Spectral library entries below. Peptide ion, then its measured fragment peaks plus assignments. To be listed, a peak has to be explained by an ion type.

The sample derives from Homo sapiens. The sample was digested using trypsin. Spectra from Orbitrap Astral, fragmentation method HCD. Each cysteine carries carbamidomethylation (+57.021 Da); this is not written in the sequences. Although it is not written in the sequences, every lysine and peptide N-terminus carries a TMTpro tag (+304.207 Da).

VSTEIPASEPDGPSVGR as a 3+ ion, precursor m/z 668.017
112.087 43 immonium R-17
141.101 181 internal PA-28
158.093 43 y1-17
169.098 178 internal PA
232.139 87 y2
238.117 154 internal PAS-18
256.128 133 internal PAS
305.213 69 whole tag
367.160 134 internal PDGP
376.286 46 a1
385.170 51 internal PASE
392.703 84 y8(2+)
404.283 175 b1
515.294 91 y5
572.312 600 y6
574.349 39 b3-18
592.363 186 b3
687.342 44 y7
693.404 90 a4
703.390 84 b4-18
721.404 999 b4
784.393 747 y8
806.495 151 a5
834.486 405 b5
1000.460 113 y10
1071.502 149 y11
1168.555 223 y12
Estimated probability: 99%

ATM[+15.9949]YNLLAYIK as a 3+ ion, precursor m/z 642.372
136.075 456 immonium Y
451.324 999 y1
564.401 523 y2
624.334 262 b3
727.471 193 y3
798.506 278 y4
901.441 289 b5
1014.524 235 b6
Estimated probability: 99%

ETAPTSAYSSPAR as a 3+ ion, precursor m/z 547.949
136.075 413 immonium Y
169.097 55 internal AP
171.113 112 internal PT-28
175.119 240 y1
181.097 144 internal PT-18
199.107 76 internal PT
207.111 49 y4-17(2+)
251.103 50 internal YS
305.213 65 whole tag
326.181 181 y3-17
343.209 130 y3
412.232 47 y4-18
430.239 168 y4
434.257 228 b1
517.272 613 y5
535.304 421 b2
578.347 119 a3
588.327 128 b3-18
606.341 999 b3
680.334 552 y6
751.373 262 y7
786.423 53 b5-18
804.441 64 b5
820.394 54 y8-18
838.400 226 y8
873.465 52 b6-18
891.480 58 b6
Estimated probability: 99%

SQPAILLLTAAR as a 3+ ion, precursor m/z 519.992
158.093 197 y1-17
175.120 242 y1
246.156 148 y2
317.194 185 y3
322.708 122 y6(2+)
392.251 218 b1
418.241 348 y4
513.310 185 y5-18
531.326 645 y5
644.405 999 y6
688.393 625 b4
757.500 434 y7
870.571 273 y8
Estimated probability: 99%

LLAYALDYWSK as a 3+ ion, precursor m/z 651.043
136.075 999 immonium Y
159.092 343 immonium W
305.213 159 whole tag
418.298 125 b1
451.318 164 y1
531.383 167 b2
538.350 604 y2
602.419 482 b3
724.430 233 y3
737.485 76 a4
765.482 275 b4
836.515 368 b5
887.500 102 y4
1064.624 343 b7
Estimated probability: 99%